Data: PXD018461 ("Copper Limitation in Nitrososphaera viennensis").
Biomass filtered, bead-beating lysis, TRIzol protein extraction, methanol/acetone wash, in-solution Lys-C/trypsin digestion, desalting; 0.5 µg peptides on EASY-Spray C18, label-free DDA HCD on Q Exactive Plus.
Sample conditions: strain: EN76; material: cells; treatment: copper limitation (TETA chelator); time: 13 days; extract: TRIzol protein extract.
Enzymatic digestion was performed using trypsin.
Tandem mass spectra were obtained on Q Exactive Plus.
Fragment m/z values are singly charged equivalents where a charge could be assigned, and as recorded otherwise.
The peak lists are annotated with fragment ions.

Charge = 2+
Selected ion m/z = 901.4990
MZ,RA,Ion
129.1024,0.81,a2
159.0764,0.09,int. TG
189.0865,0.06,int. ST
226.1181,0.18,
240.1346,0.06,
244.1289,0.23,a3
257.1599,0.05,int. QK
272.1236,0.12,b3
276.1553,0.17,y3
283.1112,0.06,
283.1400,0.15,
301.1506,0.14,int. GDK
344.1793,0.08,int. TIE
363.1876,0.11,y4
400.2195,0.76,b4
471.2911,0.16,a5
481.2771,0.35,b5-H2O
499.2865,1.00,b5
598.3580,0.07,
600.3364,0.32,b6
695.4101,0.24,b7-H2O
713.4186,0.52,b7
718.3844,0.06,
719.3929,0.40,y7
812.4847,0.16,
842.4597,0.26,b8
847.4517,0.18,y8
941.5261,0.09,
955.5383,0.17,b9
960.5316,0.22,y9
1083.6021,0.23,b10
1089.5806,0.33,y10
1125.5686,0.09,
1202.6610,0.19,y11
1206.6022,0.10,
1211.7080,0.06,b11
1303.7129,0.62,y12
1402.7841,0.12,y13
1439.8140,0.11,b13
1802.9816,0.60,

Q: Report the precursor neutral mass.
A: 1800.983 Da, which is the difference m/z − 1.00728 multiplied by 2.

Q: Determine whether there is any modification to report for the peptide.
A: Modifications to report: none.

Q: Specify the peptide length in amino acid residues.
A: 17 amino acid residues.

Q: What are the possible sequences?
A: VGDKVTIEIQKVESTGV (99%)

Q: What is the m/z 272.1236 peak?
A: m/z 272.1236 = b3; the first 3 residues (VGD), charge 1+.

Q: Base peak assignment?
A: The annotation at m/z 499.2865 is b5, which stands for the first 5 residues (VGDKV), charge 1+.